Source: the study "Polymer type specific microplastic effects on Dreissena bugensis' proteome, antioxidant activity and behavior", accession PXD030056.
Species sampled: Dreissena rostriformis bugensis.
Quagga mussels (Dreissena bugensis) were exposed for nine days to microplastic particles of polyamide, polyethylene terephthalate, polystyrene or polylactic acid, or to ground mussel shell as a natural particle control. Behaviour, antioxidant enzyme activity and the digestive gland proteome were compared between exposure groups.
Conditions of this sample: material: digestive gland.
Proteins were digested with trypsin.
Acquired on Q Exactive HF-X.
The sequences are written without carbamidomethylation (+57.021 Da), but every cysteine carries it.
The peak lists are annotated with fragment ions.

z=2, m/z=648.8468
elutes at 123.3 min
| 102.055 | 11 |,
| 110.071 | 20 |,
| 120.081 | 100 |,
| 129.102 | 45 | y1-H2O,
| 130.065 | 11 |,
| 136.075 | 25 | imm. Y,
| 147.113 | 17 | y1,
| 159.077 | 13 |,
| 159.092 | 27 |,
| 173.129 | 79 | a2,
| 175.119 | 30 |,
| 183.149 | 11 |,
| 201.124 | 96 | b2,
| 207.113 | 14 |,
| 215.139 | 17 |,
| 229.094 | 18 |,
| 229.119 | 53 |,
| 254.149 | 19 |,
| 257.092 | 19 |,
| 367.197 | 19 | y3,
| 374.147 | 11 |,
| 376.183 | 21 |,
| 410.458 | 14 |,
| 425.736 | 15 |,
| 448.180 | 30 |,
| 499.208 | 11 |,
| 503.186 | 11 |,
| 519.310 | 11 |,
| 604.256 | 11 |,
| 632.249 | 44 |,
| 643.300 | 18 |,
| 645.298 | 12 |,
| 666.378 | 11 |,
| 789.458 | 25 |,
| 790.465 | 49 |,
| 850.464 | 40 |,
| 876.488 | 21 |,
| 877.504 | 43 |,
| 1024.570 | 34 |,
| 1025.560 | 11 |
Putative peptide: TVLSLMDGIYGK
Confidence: 90%
Other possibilities: -
Chemical formula: C58H97N13O18S | Calculated mass: 1295.6795 Da | Cleavages seen: 3 of 11 | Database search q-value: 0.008 | Protein match: Angiotensin-converting enzyme (DPMN_080196, A0A9D3YV62) | Position in protein: 123-134 | Residues whose order the peaks leave open: T1-V2, L3-I9, Y10-G11